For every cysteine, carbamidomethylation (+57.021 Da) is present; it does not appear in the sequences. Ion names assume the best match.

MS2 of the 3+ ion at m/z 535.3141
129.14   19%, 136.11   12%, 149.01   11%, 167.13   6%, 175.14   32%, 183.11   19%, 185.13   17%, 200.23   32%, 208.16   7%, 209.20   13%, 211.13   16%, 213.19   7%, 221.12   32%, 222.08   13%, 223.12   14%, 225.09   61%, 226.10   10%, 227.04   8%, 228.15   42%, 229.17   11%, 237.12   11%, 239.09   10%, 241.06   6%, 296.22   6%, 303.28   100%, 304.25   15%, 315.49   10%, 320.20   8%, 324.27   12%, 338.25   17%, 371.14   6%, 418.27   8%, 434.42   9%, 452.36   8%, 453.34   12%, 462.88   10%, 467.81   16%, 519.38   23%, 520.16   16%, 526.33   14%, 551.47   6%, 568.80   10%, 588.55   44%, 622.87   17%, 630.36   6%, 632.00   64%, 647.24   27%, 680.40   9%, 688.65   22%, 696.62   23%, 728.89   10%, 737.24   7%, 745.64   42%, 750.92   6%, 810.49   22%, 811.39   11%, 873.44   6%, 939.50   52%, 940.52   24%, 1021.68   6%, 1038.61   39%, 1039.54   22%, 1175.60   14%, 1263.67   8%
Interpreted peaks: b12++ 588.55, y14++ 745.64, y1 175.14, y12++ 647.24, y13++ 696.62, a2 or b4++ 185.13, y8++ 467.81, y10++ 568.80, b2 213.19
Call: LVVGVSDSPKPPPRR
Match confidence: 0.99
Monoisotopic mass: 1602.9206 Da; Share of listed intensity explained: 18%; Bonds covered: 7 of 14; Protein: 6-phosphogluconolactonase (pgl, A0QWX6); Taxon: Mycolicibacterium smegmatis; Precursor neutral mass: 1602.920 Da; Residues whose order the peaks leave open: G4-V5, S6-D7, S8-P12, P13-R14

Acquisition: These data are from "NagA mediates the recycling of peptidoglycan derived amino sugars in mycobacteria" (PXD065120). Species sampled: Mycolicibacterium smegmatis. Recorded for this sample: material: whole cells; medium: Middlebrook 7H9; time: mid-exponential phase (OD600 0.8); genotype: wild type. Proteolytic enzyme: trypsin. The instrument was Orbitrap Fusion. Fragment masses are of low resolution, good to about 0.5 m/z.